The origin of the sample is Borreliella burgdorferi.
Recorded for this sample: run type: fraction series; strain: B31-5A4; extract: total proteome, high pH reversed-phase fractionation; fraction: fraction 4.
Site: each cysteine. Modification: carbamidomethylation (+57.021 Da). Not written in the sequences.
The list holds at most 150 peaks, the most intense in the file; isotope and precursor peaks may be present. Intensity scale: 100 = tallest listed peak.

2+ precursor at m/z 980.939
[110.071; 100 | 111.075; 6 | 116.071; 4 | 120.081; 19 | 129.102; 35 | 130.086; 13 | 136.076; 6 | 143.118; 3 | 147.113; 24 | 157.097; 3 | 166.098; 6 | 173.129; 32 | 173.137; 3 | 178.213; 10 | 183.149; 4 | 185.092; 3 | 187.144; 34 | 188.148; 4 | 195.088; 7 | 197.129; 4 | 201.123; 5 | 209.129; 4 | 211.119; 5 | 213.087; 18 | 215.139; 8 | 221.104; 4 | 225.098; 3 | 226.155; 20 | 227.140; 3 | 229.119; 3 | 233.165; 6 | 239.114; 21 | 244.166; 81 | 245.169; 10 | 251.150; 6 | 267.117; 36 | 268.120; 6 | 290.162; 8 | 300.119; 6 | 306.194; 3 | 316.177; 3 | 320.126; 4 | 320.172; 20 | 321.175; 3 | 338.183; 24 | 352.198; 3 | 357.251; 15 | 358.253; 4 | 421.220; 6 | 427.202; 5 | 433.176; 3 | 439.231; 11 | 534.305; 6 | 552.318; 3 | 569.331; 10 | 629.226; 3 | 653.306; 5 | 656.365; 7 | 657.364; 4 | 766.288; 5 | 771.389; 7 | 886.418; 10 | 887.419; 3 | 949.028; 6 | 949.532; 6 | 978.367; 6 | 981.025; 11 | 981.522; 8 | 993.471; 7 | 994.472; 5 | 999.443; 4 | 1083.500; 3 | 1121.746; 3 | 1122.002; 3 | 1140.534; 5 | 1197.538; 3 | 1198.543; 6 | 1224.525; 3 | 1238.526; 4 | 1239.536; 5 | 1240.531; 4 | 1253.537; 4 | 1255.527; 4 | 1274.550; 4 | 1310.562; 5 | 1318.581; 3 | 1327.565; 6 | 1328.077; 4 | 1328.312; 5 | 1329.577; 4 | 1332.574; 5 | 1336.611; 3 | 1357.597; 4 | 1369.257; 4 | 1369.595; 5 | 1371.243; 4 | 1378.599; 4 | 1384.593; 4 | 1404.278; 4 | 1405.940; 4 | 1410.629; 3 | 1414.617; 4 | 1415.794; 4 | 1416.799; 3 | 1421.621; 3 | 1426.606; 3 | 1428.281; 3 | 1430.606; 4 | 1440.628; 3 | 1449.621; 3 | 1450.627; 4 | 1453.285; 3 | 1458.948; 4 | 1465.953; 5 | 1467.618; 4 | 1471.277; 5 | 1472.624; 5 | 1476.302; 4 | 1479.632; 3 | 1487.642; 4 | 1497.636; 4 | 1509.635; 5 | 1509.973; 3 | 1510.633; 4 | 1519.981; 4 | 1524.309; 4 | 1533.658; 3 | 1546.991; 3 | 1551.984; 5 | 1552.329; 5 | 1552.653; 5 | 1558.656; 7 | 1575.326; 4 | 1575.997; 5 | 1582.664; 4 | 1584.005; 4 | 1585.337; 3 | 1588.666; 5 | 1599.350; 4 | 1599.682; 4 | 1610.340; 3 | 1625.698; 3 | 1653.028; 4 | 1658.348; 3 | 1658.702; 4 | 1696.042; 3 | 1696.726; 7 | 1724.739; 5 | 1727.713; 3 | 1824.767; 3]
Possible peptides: no confident match
Precursor neutral mass: 1959.863 Da